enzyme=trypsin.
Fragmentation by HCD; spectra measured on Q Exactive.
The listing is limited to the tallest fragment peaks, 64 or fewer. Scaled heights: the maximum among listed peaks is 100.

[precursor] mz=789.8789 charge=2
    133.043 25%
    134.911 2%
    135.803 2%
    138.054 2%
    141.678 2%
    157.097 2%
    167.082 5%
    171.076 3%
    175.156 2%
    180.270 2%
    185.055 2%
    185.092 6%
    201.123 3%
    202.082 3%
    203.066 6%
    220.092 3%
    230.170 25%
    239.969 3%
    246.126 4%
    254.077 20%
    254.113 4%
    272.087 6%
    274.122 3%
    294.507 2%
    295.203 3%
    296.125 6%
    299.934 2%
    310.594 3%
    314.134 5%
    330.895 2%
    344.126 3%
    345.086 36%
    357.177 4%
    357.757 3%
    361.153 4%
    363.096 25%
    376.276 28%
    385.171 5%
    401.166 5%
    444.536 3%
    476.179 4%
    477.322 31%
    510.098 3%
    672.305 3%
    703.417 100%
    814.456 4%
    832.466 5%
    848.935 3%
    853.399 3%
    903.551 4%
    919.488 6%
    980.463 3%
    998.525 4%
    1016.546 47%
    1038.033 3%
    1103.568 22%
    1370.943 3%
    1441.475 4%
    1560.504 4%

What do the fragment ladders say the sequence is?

Precursor at m/z 789.8789 and 2+, hence neutral mass 1577.743 Da.

y ions: C-terminus first, starting mass water plus a proton (19.018):
y1 376.276: +357.258 = K(+229.16)
y2 477.322: +101.046 = T
y4 703.417: +226.095 = a mass that would fit E + P
y5 832.466: +129.049 = E
y6 919.488: +87.022 = S
y7 1016.546: +97.058 = P
y8 1103.568: +87.022 = S
Interval from the last y ion to the full peptide (MH+): 475.18 = an unread stretch

The b series goes from the N-terminus, and its starting value is a proton (1.007):
b2 203.066: +202.059 = a mass that would fit A + M, or D + S
b3 363.096: +160.030 = C(+57.02)
b4 476.179: +113.083 = L/I

Combined: (202.059 Da)C[+57.0215]LSPSE(226.095 Da)TK[+229.1629]. These steps give only the mass of each gap. Any L could be I.

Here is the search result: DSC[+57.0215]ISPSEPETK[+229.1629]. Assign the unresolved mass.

202.059 = DS (calculated 202.059)
226.095 = PE (calculated 226.095)
Peptide mass: 1577.745 Da (calculated).

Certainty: near certain, 99%
Fragment annotation:
  133.04 immonium C(cam)
  157.10 int. SP-CO
  167.08 int. SP-H2O
  185.06 b2-H2O
  185.09 int. SP
  201.12 int. IS
  203.07 b2
  230.17 tag ion
  246.13 int. C[+57.0215]I-CO
  274.12 int. C[+57.0215]I
  296.13 int. PSE-H2O
  314.13 int. PSE
  345.09 b3-H2O
  361.15 int. SC[+57.0215]I
  363.10 b3
  376.28 y1
  401.17 int. SPSE
  476.18 b4
  477.32 y2
  703.42 y4
  814.46 y5-H2O
  832.47 y5
  919.49 y6
  998.53 y7-H2O
  1016.55 y7
  1103.57 y8